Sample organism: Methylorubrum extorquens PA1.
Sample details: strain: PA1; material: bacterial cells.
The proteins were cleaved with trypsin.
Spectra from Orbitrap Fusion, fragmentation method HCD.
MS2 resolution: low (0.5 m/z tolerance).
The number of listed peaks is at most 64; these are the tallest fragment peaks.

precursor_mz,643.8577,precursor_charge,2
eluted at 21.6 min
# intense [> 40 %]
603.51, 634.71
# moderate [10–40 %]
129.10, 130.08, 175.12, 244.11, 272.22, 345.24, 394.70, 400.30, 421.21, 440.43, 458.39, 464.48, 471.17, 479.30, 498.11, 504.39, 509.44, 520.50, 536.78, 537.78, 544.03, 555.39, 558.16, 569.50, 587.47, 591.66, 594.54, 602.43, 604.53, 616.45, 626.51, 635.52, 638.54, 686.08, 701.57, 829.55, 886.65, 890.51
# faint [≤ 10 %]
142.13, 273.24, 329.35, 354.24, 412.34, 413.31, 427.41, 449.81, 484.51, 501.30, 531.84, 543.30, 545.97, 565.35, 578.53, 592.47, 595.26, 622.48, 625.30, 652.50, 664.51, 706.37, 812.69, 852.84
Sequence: LTDKQNEIAVR
Assignment confidence: high
Chemical formula: C54H95N17O19; Monoisotopic mass: 1285.6990 Da; Precursor mass error: +1.4 ppm; Matched intensity: 21%; Measured neutral mass: 1285.701 Da; Order not fixed by the main ion series: L1-T2, D3-K4, E7-I8, A9-V10
Fragment ions:
634.71,precursor-H2O^2
829.55,y7
536.78,y9^2
458.39,b4 or y4
701.57,y6
175.12,y1
440.43,y4-H2O or b4-H2O
587.47,y5
345.24,y3
578.53,y10-H2O^2